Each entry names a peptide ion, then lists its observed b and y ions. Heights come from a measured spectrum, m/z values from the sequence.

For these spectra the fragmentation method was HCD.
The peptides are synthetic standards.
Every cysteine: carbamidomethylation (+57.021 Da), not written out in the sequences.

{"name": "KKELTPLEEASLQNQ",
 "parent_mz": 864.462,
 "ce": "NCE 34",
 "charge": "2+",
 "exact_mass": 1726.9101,
 "mz_values": [147.076, 257.197, 261.119, 386.240, 389.178, 405.758, 499.324, 502.262, 534.800, 570.319, 589.294, 600.372, 613.835, 660.331, 670.377, 697.424, 734.406, 791.428, 810.508, 939.551, 1068.594, 1128.553, 1139.631, 1226.663, 1339.747, 1467.805],
 "intensity_values": [60, 23, 100, 11, 22, 2, 18, 6, 18, 16, 3, 84, 19, 4, 9, 5, 7, 5, 13, 21, 13, 4, 17, 19, 16, 4],
 "ann": ["y(1)", "b(2)", "y(2)", "b(3)", "y(3)", "b(7)²⁺", "b(4)", "y(4)", "b(9)²⁺", "b(10)²⁺", "y(5)", "b(5)", "b(11)²⁺", "y(6)", "b(12)²⁺", "b(6)", "b(13)²⁺", "b(14)²⁺", "b(7)", "b(8)", "b(9)", "y(10)", "b(10)", "b(11)", "b(12)", "b(13)"]}

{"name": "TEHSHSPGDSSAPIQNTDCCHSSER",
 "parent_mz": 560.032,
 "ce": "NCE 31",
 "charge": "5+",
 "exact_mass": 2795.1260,
 "mz_values": [175.119, 198.087, 228.098, 231.098, 296.627, 304.162, 308.146, 340.143, 368.156, 384.478, 388.161, 388.670, 391.194, 417.180, 430.850, 455.188, 465.179, 468.177, 474.694, 478.226, 518.210, 525.690, 535.224, 561.726, 576.214, 592.247, 597.245, 615.284, 633.235, 645.771, 679.279, 697.265, 702.313, 753.807, 775.315, 776.332, 802.333, 833.354, 935.346, 948.381, 1035.413, 1050.373, 1122.445, 1151.420, 1193.482, 1265.463],
 "intensity_values": [17, 5, 3, 6, 1, 5, 4, 3, 5, 1, 4, 2, 17, 3, 3, 3, 1, 33, 29, 40, 26, 34, 20, 47, 34, 7, 100, 28, 61, 16, 23, 23, 4, 6, 17, 7, 3, 1, 15, 4, 2, 12, 2, 5, 9, 3],
 "ann": ["y(1)", "b(5)³⁺", "b(4)²⁺", "b(2)", "b(5)²⁺", "y(2)", "y(5)²⁺", "b(6)²⁺", "b(3)", "y(9)³⁺", "y(6)²⁺", "b(7)²⁺", "y(3)", "b(8)²⁺", "b(13)³⁺", "b(4)", "y(11)³⁺", "y(7)²⁺", "b(9)²⁺", "y(4)", "b(10)²⁺", "y(8)²⁺", "y(13)³⁺", "b(11)²⁺", "y(9)²⁺", "b(5)", "b(12)²⁺", "y(5)", "y(10)²⁺", "b(13)²⁺", "b(6)", "y(11)²⁺", "b(14)²⁺", "y(12)²⁺", "y(6)", "b(7)", "y(13)²⁺", "b(8)", "y(7)", "b(9)", "b(10)", "y(8)", "b(11)", "y(9)", "b(12)", "y(10)"]}

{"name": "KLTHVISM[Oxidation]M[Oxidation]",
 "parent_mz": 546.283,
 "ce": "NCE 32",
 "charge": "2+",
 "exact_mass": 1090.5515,
 "mz_values": [166.053, 242.186, 290.184, 313.089, 343.234, 346.726, 390.242, 400.121, 463.760, 480.293, 513.205, 579.361, 612.273, 692.445, 749.332, 779.477, 850.380, 926.513, 963.464],
 "intensity_values": [100, 8, 1, 42, 8, 4, 7, 55, 11, 21, 15, 44, 5, 48, 6, 15, 9, 15, 4],
 "ann": ["y(1)", "b(2)", "b(5)²⁺", "y(2)", "b(3)", "b(6)²⁺", "b(7)²⁺", "y(3)", "b(8)²⁺", "b(4)", "y(4)", "b(5)", "y(5)", "b(6)", "y(6)", "b(7)", "y(7)", "b(8)", "y(8)"]}

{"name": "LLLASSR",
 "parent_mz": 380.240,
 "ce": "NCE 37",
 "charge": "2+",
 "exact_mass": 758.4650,
 "mz_values": [175.119, 227.175, 262.151, 349.183, 420.220, 533.304, 646.388],
 "intensity_values": [35, 26, 6, 18, 58, 100, 18],
 "ann": ["y(1)", "b(2)", "y(2)", "y(3)", "y(4)", "y(5)", "y(6)"]}

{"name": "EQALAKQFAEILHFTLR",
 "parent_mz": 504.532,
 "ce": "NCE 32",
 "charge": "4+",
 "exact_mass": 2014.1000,
 "mz_values": [175.119, 258.108, 288.203, 329.146, 337.193, 389.251, 393.735, 416.236, 450.277, 501.621, 514.798, 525.300, 536.319, 550.317, 562.995, 586.674, 623.851, 641.362, 673.378, 687.880, 751.928, 769.420, 786.462, 787.446, 843.988, 899.546, 1028.589, 1099.626, 1246.694],
 "intensity_values": [14, 13, 5, 7, 61, 22, 30, 1, 24, 37, 37, 53, 94, 67, 34, 83, 64, 5, 100, 40, 14, 1, 49, 41, 1, 16, 12, 8, 5],
 "ann": ["y(1)", "b(2)", "y(2)", "b(3)", "y(5)²⁺", "y(3)", "y(6)²⁺", "y(10)³⁺", "y(7)²⁺", "y(12)³⁺", "y(8)²⁺", "y(13)³⁺", "y(4)", "y(9)²⁺", "y(14)³⁺", "y(15)³⁺", "y(10)²⁺", "b(6)", "y(5)", "y(11)²⁺", "y(12)²⁺", "b(7)", "y(6)", "y(13)²⁺", "y(14)²⁺", "y(7)", "y(8)", "y(9)", "y(10)"]}

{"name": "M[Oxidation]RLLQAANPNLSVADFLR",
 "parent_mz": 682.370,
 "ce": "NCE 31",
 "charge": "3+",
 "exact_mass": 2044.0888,
 "mz_values": [175.119, 329.689, 365.207, 400.726, 435.271, 457.747, 506.274, 530.312, 550.298, 563.295, 566.311, 619.837, 621.336, 658.370, 720.404, 729.408, 800.445, 807.436, 914.488, 920.520, 1034.563, 1131.616],
 "intensity_values": [32, 25, 30, 8, 24, 9, 9, 13, 17, 8, 52, 13, 66, 21, 46, 30, 41, 100, 84, 45, 19, 44],
 "ann": ["y(1)", "b(5)²⁺", "b(6)²⁺", "b(7)²⁺", "y(3)", "b(8)²⁺", "b(9)²⁺", "b(4)", "y(4)", "b(10)²⁺", "y(10)²⁺", "b(11)²⁺", "y(5)", "b(5)", "y(6)", "b(6)", "b(7)", "y(7)", "b(8)", "y(8)", "y(9)", "y(10)"]}

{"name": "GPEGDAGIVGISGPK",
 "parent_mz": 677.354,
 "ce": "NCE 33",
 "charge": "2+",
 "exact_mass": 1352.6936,
 "mz_values": [147.113, 155.081, 244.166, 284.124, 301.187, 341.146, 388.219, 456.173, 501.303, 527.210, 558.325, 584.231, 648.843, 657.393, 697.315, 770.477, 796.384, 827.499, 853.405, 898.536, 1013.563, 1070.584, 1199.627],
 "intensity_values": [13, 100, 26, 68, 31, 14, 66, 29, 14, 11, 71, 6, 21, 79, 8, 18, 8, 82, 6, 55, 29, 73, 36],
 "ann": ["y(1)", "b(2)", "y(2)", "b(3)", "y(3)", "b(4)", "y(4)", "b(5)", "y(5)", "b(6)", "y(6)", "b(7)", "y(14)²⁺", "y(7)", "b(8)", "y(8)", "b(9)", "y(9)", "b(10)", "y(10)", "y(11)", "y(12)", "y(13)"]}

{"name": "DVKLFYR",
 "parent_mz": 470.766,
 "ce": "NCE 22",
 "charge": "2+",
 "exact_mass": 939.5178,
 "mz_values": [175.119, 215.103, 338.182, 343.198, 363.719, 413.253, 456.282, 485.251, 598.335, 603.350, 726.430, 766.413],
 "intensity_values": [4, 10, 5, 4, 93, 100, 12, 36, 70, 2, 41, 2],
 "ann": ["y(1)", "b(2)", "y(2)", "b(3)", "y(5)²⁺", "y(6)²⁺", "b(4)", "y(3)", "y(4)", "b(5)", "y(5)", "b(6)"]}

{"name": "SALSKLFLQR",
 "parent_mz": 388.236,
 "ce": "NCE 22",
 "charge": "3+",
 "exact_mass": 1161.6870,
 "mz_values": [159.076, 175.119, 208.634, 244.147, 272.160, 282.169, 303.178, 338.711, 359.193, 374.224, 402.758, 416.262, 446.274, 487.287, 502.816, 538.335, 563.330, 600.372, 676.414, 747.440, 804.509, 891.541],
 "intensity_values": [23, 2, 1, 1, 1, 1, 5, 1, 1, 1, 12, 8, 35, 2, 100, 18, 14, 1, 14, 1, 2, 2],
 "ann": ["b(2)", "y(1)", "y(3)²⁺", "b(5)²⁺", "b(3)", "y(4)²⁺", "y(2)", "y(5)²⁺", "b(4)", "b(7)²⁺", "y(6)²⁺", "y(3)", "y(7)²⁺", "b(5)", "y(8)²⁺", "y(9)²⁺", "y(4)", "b(6)", "y(5)", "b(7)", "y(6)", "y(7)"]}